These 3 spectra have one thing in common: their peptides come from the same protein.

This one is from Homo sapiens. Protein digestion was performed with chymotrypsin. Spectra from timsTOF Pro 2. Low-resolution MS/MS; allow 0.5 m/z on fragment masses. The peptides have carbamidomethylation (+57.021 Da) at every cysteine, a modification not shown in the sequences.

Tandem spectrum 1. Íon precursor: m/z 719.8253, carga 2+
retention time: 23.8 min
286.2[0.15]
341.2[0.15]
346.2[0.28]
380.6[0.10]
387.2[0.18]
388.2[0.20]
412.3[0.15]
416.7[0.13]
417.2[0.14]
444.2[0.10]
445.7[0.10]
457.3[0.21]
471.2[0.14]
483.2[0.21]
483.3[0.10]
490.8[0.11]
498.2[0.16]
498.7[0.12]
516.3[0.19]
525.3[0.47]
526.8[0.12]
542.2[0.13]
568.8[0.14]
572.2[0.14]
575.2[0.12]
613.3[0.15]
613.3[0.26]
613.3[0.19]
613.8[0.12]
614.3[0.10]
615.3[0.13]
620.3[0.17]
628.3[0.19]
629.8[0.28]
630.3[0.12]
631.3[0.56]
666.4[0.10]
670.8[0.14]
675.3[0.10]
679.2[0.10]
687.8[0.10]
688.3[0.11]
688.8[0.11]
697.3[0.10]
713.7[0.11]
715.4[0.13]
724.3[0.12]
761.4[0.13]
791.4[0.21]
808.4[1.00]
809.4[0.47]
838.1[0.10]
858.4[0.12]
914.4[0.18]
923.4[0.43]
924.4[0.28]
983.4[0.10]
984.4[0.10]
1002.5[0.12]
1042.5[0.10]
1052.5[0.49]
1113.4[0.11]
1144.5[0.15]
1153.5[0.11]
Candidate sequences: {"VDATEDPWKTNY": "99%"}
Marked peaks: b3 (286.2) | b4 (387.2) | b5-H2O (498.2) | b5 (516.3) | y4 (525.3) | y8²⁺ (526.8) | b6-H2O (613.3) | b6 (631.3) | y6-NH3 (791.4) | y6 (808.4) | y6 M+1 (809.4) | b8 (914.4) | y7 (923.4) | y7 M+1 (924.4) | b9 (1042.5) | y8 (1052.5) | y9 (1153.5)

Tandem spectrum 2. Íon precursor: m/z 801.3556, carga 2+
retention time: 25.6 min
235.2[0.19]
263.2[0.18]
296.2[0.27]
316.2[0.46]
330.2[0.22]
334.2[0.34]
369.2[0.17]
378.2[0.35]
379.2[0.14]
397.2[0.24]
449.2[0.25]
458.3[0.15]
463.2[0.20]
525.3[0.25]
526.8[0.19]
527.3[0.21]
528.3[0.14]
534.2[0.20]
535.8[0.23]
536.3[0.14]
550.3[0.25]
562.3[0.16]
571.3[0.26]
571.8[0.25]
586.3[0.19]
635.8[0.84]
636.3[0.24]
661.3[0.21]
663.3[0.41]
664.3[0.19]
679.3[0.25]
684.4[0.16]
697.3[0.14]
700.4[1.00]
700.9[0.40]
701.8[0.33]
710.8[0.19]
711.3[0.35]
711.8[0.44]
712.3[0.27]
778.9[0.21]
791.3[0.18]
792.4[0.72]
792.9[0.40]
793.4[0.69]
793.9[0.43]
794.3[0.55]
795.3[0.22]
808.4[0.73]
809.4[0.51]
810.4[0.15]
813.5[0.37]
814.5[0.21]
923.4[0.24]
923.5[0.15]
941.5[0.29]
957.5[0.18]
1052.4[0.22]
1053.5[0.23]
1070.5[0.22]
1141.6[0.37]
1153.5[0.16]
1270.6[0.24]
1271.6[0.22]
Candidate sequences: {"YVDATEDPWKTNY": "99%"}
Marked peaks: a2 (235.2) | b2 (263.2) | y2 (296.2) | b3 (378.2) | y3 (397.2) | b4 (449.2) | y4 (525.3) | y8²⁺ (526.8) | b5 (550.3) | b6-H2O (661.3) | b6 (679.3) | b12²⁺ or y12-H2O²⁺ (710.8) | y5 (711.3) | prec-H2O²⁺ (792.4) | y6 (808.4) | y7 (923.4) | y8 (1052.4) | y9 (1153.5)

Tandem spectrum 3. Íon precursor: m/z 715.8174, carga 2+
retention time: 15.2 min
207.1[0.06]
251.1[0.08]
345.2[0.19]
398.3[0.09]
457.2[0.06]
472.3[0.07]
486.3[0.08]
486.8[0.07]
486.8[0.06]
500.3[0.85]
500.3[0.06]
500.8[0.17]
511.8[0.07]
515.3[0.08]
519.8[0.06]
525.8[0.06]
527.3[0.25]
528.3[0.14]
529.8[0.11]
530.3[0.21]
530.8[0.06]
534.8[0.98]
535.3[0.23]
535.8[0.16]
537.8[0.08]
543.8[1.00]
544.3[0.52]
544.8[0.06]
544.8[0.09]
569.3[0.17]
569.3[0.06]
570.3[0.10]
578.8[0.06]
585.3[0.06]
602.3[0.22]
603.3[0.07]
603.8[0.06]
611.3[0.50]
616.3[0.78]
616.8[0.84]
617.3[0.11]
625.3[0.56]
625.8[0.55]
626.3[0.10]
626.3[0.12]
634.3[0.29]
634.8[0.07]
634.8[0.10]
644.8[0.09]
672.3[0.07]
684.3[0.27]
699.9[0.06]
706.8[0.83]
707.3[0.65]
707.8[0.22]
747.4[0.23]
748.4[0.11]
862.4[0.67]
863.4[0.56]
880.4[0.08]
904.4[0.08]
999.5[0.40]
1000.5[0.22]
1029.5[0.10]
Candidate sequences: {"RLQEGYDHSYY": "99%"}
Marked peaks: y2 (345.2) | b3 (398.3) | b8²⁺ (500.3) | b4 (527.3) | b9²⁺ (543.8) | y4 (569.3) | b10²⁺ (625.3) | y5 (684.3) | prec-H2O²⁺ (706.8) | b6 (747.4) | b6 M+1 (748.4) | b7 (862.4) | y7 (904.4) | b8 (999.5) | b8 M+1 (1000.5)

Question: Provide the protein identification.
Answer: S-formylglutathione hydrolase (ESD, P10768).

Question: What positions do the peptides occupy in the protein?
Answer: YVDATEDPWKTNY (106-118), VDATEDPWKTNY (107-118), RLQEGYDHSYY (253-263).

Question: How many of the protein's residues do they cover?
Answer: Of 282 residues, they cover 24 (9%).